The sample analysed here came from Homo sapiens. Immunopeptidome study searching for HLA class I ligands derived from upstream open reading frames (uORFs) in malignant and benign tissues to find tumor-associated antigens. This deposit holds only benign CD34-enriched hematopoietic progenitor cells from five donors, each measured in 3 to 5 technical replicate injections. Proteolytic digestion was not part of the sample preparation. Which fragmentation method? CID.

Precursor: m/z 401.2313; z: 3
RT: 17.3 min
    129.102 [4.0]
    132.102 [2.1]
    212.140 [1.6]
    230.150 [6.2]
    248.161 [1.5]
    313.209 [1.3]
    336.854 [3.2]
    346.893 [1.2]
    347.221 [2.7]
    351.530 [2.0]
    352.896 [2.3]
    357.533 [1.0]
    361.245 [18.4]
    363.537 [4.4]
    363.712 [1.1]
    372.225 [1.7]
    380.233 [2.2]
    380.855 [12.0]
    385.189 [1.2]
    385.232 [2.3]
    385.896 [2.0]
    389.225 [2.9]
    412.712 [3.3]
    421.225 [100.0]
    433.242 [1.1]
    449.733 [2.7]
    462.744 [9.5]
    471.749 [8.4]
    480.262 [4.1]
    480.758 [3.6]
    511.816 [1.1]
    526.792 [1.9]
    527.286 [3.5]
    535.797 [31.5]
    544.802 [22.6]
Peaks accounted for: y1 (132.102) | y3 (361.245) | b2 (313.209) | b5^2 (363.712) | b6^2 (421.225) | b7^2 (471.749) | b8^2 (535.797) | b3-NH3 (433.242) | b6-NH3^2 (412.712) | b7-H2O^2 (462.744) | b8-H2O^2 (526.792) | b8-NH3^2 (527.286) | internal TK-H2O (212.140) | internal TK (230.150)
Potential peptides:
#1 RRHIYDTKL [99%]
PTMs: none; Theoretical neutral mass: 1200.6727 Da; Intensity explained: 70%; Bond coverage: 5 of 8; Observed mass: 1200.672 Da; Residues the ladder does not order: H3-Y5